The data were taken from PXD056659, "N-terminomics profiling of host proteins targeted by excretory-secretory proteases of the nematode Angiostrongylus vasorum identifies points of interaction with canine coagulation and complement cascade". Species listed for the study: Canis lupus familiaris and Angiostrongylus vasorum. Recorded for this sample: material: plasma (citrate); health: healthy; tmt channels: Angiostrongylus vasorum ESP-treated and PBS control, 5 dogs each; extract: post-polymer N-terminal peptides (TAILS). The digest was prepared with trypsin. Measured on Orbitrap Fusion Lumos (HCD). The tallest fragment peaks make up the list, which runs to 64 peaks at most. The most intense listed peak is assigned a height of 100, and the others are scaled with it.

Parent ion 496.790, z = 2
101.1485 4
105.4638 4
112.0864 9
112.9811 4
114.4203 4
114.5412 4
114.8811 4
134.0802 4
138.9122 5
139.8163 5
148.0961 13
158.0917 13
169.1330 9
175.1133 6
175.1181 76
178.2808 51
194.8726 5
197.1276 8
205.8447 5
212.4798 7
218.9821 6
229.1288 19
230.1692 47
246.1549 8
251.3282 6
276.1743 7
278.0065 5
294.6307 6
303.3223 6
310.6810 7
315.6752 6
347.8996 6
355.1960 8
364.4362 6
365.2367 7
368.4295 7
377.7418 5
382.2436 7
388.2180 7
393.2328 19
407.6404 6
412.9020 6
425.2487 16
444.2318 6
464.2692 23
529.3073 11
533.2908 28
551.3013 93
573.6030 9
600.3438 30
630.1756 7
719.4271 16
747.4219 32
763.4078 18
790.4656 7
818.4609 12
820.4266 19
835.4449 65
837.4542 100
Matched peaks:
m/z 175.1181: y1+
m/z 246.1549: y2+
m/z 529.3073: y5+
m/z 600.3438: y6+
m/z 393.2328: b1+
m/z 464.2692: b2+
m/z 551.3013: b3+
m/z 747.4219: b5+
m/z 818.4609: b6+
m/z 158.0917: y1-NH3+
m/z 229.1288: y2-NH3+
m/z 425.2487: y4-NH3+
m/z 533.2908: b3-H2O+
m/z 365.2367: a1+
m/z 719.4271: a5+
m/z 790.4656: a6+
m/z 169.1330: internal PV-CO
m/z 197.1276: internal PV
m/z 355.1960: internal ASPV
m/z 112.0864: R-NH3 immonium
m/z 230.1692: cleaved tag
Match: [+229.1629]-YASPVAR - very likely
Mods: a TMT 6/10/11-plex tag on the N-terminus
Calculated mass: 991.5654 Da
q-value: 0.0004
Measured neutral mass: 991.565 Da
Peptide ends: one end was not made by the enzyme